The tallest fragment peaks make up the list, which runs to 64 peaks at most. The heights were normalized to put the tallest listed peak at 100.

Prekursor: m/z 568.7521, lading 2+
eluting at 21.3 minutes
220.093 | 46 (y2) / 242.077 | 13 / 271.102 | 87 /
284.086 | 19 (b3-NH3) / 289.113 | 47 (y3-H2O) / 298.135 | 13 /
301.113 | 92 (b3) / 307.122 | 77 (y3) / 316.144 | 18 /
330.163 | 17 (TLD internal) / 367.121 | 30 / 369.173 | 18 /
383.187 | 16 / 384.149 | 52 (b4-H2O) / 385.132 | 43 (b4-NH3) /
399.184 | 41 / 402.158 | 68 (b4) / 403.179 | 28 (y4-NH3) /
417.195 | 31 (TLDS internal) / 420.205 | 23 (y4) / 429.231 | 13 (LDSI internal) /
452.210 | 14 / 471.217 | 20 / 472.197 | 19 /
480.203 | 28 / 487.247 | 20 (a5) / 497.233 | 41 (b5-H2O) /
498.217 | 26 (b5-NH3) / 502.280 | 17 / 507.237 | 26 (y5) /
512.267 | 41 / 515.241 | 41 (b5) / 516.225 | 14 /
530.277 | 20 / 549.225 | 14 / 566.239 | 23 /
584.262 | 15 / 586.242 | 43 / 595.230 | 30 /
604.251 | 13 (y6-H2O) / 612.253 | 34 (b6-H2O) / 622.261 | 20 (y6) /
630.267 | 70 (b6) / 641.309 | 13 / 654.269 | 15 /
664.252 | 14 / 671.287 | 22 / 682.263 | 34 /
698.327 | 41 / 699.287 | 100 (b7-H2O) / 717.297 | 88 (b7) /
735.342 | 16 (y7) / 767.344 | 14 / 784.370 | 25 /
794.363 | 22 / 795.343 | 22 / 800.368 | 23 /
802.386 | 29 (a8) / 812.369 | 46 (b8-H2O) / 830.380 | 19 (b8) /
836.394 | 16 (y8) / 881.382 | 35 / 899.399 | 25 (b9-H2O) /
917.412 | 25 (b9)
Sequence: NGETLDSISSN
Match confidence: firm, 99%
Modifications: none | Calculated mass: 1135.4993 Da | Mass error: -8.5 ppm | Intensity explained: 60% | Cleavages seen: 7 of 10 | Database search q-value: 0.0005 | Neutral mass: 1135.490 Da | Cleavage: one end was not made by the enzyme | Order taken from the database: N1-E3, S10-N11

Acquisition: This sample is of Neocapritermes taracua origin. Digestion: trypsin. Instrument = timsTOF SCP.